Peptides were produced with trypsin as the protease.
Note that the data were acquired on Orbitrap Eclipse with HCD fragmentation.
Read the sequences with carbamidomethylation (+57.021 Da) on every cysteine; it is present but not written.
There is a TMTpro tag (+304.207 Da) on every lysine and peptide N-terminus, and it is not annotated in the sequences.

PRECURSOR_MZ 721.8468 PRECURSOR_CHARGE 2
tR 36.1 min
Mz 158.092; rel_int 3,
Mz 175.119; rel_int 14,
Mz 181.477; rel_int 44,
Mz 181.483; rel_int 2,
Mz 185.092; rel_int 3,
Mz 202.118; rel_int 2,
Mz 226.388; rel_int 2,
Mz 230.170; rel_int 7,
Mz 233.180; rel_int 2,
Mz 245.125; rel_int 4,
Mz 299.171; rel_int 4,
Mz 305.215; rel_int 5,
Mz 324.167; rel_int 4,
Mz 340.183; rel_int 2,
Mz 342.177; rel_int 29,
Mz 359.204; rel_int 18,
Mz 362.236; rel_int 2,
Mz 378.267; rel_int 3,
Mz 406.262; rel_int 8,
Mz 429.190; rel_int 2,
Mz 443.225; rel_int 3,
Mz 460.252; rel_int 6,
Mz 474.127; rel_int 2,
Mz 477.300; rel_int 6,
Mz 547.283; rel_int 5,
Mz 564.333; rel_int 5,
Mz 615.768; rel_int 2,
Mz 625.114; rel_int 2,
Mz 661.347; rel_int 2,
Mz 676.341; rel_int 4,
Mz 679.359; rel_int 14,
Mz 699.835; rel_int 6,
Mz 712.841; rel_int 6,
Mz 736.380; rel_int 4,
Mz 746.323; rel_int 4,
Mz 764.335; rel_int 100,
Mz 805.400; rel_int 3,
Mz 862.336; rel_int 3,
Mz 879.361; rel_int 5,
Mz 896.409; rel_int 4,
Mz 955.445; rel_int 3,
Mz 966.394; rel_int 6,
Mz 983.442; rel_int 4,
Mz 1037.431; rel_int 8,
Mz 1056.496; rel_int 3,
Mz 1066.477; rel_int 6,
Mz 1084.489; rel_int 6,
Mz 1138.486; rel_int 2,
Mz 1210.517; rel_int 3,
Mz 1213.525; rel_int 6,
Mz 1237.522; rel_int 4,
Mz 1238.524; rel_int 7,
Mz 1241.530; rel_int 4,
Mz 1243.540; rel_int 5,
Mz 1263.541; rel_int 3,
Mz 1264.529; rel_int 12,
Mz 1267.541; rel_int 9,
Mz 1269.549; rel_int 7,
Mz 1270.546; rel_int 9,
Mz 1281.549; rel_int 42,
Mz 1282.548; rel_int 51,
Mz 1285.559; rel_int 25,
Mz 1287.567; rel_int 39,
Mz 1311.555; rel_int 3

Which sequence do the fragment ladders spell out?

A precursor at m/z 721.8468 with charge 2+ means a neutral mass of 1441.679 Da.

y series, reading in from the C-terminus, initial value water plus a proton (19.018):
y1 175.119: +156.101 = R
y3 359.204: +184.085 = a gap that may be P + S (this step gives no order)
y4 460.252: +101.048 = T
y5 547.283: +87.031 = S
y7 764.335: +217.052 = a gap that may be C(+57.02) + G (this step gives no order)
y8 879.361: +115.026 = D
y9 966.394: +87.033 = S
y10 1037.431: +71.037 = A
Whole peptide (MH+) minus the last y ion: 405.26 = T with the terminal +304.21

For the b series, read from the N-terminus and start from a proton (1.007):
b1 406.262: +405.255 = T with the terminal +304.21
b2 477.300: +71.038 = A
b3 564.333: +87.033 = S
b4 679.359: +115.026 = D
b5 736.380: +57.021 = G
b6 896.409: +160.029 = C(+57.02)
b7 983.442: +87.033 = S
b8 1084.489: +101.047 = T
Whole peptide (MH+, less water) minus the last b ion: 340.19 = a gap that this step does not resolve

From these steps alone: TASDGCST<184.085>R.

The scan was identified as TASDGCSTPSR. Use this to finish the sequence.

The gap of 184.085 is PS, calculated 184.085.
Whole peptide: calculated 1441.679 Da, measured 1441.679.

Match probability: 0.99
Ion assignments:
mz,ion
158.092,y1-NH3
175.119,y1
185.092,int(PS)
245.125,y2-NH3
305.215,cleaved tag
342.177,y3-NH3
359.204,y3
378.267,a1
406.262,b1
443.225,y4-NH3
460.252,y4
477.300,b2
547.283,y5
564.333,b3
661.347,b4-H2O
679.359,b4
712.841,precursor-H2O^2
736.380,b5
746.323,y7-H2O
764.335,y7
862.336,y8-NH3
879.361,y8
896.409,b6
955.445,a7
966.394,y9
983.442,b7
1037.431,y10
1056.496,a8
1066.477,b8-H2O
1084.489,b8